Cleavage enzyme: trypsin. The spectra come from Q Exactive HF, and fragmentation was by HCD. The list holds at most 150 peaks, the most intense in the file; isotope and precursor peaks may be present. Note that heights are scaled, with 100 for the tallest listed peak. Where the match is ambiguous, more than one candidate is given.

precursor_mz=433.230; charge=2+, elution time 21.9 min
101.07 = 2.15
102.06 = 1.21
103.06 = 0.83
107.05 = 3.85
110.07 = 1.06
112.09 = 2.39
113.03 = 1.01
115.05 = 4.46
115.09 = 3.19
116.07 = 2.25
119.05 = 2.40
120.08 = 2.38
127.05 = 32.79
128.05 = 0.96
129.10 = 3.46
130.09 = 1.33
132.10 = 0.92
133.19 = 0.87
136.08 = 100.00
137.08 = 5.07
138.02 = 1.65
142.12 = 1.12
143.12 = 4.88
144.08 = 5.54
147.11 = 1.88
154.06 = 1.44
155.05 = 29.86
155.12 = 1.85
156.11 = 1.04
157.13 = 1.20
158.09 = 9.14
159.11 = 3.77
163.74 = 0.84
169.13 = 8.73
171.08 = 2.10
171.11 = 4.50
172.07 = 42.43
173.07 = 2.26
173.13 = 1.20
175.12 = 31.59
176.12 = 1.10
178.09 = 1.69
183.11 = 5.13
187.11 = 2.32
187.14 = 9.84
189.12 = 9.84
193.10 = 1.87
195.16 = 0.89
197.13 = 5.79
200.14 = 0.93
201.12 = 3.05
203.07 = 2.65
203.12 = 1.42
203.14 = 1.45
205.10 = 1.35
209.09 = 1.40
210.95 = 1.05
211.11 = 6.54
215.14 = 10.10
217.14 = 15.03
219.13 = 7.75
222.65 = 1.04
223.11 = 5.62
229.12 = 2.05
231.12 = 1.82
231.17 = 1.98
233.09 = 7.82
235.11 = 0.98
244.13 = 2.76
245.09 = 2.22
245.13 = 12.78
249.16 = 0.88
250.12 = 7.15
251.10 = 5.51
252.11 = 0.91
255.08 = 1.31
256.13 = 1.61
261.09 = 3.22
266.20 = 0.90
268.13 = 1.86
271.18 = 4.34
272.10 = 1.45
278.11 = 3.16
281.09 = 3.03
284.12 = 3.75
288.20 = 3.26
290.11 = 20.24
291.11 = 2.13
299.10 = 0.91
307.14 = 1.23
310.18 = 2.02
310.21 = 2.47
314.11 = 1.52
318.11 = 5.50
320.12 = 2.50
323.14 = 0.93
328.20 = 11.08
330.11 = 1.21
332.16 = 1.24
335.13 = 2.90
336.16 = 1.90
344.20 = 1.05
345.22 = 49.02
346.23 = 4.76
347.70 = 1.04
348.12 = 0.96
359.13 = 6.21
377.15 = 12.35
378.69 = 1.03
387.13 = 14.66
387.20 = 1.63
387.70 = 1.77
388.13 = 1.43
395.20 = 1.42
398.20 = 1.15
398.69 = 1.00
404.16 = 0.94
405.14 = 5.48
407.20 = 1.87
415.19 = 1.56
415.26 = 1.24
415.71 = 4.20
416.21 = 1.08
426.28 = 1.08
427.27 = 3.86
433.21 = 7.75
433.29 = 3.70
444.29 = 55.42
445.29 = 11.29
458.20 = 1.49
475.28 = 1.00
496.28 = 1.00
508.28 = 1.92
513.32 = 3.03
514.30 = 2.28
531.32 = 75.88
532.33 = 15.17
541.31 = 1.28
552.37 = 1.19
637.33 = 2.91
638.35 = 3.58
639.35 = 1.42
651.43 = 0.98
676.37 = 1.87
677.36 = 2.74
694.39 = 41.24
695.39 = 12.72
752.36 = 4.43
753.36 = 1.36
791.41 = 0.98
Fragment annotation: 175.12 (y(1)), 288.20 (y(2)), 345.22 (y(3)), 444.29 (y(4)), 222.65 (y(4)^2), 531.32 (y(5)), 694.39 (y(6)), 347.70 (y(6)^2), 172.07 (b(2)), 335.13 (b(3)), 158.09 (y(1)-NH3), 271.18 (y(2)-NH3), 328.20 (y(3)-NH3), 426.28 (y(4)-H2O), 427.27 (y(4)-NH3), 513.32 (y(5)-H2O), 514.30 (y(5)-NH3), 676.37 (y(6)-H2O), 677.36 (y(6)-NH3), 791.41 (y(7)-NH3), 154.06 (b(2)-H2O), 155.05 (b(2)-NH3), 318.11 (b(3)-NH3), 404.16 (b(4)-H2O), 405.14 (b(4)-NH3), 144.08 (a(2)), 307.14 (a(3)), 143.12 (int(GL-CO)), 159.11 (int(SV-CO)), 171.11 (int(GL)), 187.11 (int(SV)), 223.11 (int(YS-CO)), 233.09 (int(YS-H2O)), 244.13 (int(SVG)), 250.12 (int(NY-CO)), 251.10 (int(YS)), 278.11 (int(NY)), 407.20 (int(YSVG)), 112.09 (immonium R-NH3), 136.08 (immonium Y), 137.08 (immonium Y+i), 173.07 (b(2)+i), 176.12 (y(1)+i), 252.11 (int(YS)+i), 346.23 (y(3)+i), 445.29 (y(4)+i), 532.33 (y(5)+i), 695.39 (y(6)+i)
Assignment: GNYSVGLR (confidence 99%)
Elemental formula: C37H60N12O12
Calculated monoisotopic mass: 864.4454 Da
Cleavages seen: 6 of 7
Order not fixed by the main ion series: G1-N2